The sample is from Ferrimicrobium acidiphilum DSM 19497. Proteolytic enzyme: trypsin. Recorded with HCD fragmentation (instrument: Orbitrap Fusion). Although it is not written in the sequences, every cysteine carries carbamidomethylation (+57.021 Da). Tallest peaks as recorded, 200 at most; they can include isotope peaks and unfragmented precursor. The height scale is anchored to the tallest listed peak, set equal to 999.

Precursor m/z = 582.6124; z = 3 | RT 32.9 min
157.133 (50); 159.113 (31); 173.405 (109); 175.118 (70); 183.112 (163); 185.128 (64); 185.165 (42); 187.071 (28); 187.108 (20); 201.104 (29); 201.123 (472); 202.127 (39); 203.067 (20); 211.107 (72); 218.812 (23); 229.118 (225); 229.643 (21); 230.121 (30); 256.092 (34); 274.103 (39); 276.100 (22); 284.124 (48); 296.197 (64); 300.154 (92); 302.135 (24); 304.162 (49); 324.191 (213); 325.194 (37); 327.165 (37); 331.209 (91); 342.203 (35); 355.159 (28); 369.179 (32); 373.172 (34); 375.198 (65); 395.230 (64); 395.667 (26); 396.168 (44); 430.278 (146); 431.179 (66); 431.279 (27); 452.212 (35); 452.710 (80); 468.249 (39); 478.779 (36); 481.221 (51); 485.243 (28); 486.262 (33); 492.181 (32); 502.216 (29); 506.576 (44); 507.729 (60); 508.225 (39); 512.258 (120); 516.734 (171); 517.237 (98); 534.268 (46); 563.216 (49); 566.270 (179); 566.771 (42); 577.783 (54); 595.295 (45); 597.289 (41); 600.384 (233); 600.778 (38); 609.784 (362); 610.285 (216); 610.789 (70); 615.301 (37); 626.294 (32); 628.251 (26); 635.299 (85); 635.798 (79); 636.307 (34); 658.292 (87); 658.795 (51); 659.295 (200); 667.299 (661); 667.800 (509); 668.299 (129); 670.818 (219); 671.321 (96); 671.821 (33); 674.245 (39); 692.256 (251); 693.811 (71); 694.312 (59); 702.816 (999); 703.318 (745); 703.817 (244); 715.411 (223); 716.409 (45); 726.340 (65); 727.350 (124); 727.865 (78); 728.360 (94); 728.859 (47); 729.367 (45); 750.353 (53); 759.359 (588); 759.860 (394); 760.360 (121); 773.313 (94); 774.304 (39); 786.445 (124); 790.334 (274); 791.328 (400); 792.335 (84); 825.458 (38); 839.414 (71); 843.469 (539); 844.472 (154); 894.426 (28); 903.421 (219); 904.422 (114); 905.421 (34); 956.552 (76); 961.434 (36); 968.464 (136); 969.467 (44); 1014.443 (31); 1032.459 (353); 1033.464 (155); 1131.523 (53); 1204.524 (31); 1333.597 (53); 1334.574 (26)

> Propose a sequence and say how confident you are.
EVIADSVELMM[Oxidation]HAER
Match probability: 0.98

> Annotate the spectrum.
157.133 [internal IA-CO], 159.113 [internal SV-CO], 175.118 [y1], 185.128 [internal IA], 187.071 [internal AD], 187.108 [internal SV], 201.123 [a2], 202.127 [a2 iso1], 203.067 [internal DS], 211.107 [b2-H2O], 229.118 [b2], 230.121 [b2 iso1], 256.092 [internal ADS-H2O], 274.103 [internal ADS], 284.124 [internal DSV-H2O], 300.154 [internal IAD], 302.135 [internal DSV], 304.162 [y2], 324.191 [b3-H2O], 325.194 [b3-H2O iso1], 342.203 [b3], 373.172 [internal ADSV], 375.198 [y3], 395.230 [b4-H2O], 395.667 [y6²⁺], 431.179 [internal DSVE], 452.212 [y7²⁺], 506.576 [y13³⁺], 507.729 [y8-H2O²⁺], 512.258 [y4], 516.734 [y8²⁺], 517.237 [y8²⁺ iso1], 534.268 [y9-CH4SO²⁺], 566.270 [y9²⁺], 566.771 [y9²⁺ iso1], 577.783 [y10-CH4SO²⁺], 595.295 [y5-CH4SO], 597.289 [b6-H2O], 600.778 [y10-H2O²⁺], 609.784 [y10²⁺], 610.285 [y10²⁺ iso1], 610.789 [y10²⁺ iso2], 615.301 [b6], 635.299 [y11-CH4SO²⁺], 635.798 [y11-CH4SO²⁺ iso1], 658.292 [y11-H2O²⁺], 658.795 [y11-H2O²⁺ iso1], 659.295 [y5], 667.299 [y11²⁺], 667.800 [y11²⁺ iso1], 668.299 [y11²⁺ iso2], 670.818 [y12-CH4SO²⁺], 671.321 [y12-CH4SO²⁺ iso1], 671.821 [y12-CH4SO²⁺ iso2], 693.811 [y12-H2O²⁺], 694.312 [y12-H2O²⁺ iso1], 702.816 [y12²⁺], 703.318 [y12²⁺ iso1], 703.817 [y12²⁺ iso2], 726.340 [y6-CH4SO], 750.353 [y13-H2O²⁺], 759.359 [y13²⁺], 759.860 [y13²⁺ iso1], 760.360 [y13²⁺ iso2], 773.313 [y6-NH3], 790.334 [y6], 839.414 [y7-CH4SO], 903.421 [y7], 904.422 [y7 iso1], 905.421 [y7 iso2], 968.464 [y8-CH4SO], 969.467 [y8-CH4SO iso1], 1014.443 [y8-H2O], 1032.459 [y8], 1033.464 [y8 iso1], 1131.523 [y9], 1333.597 [y11]
Likely co-fragmented peptide: M[Oxidation]QSEAEVLGADGIVGVR (3+, m/z 582.96): 276.100 [b2], 331.209 [y3], 430.278 [y4], 563.216 [b5], 600.384 [y6], 692.256 [b6], 715.411 [y7], 786.445 [y8], 791.328 [b7], 843.469 [y9], 956.552 [y10], 961.434 [b9]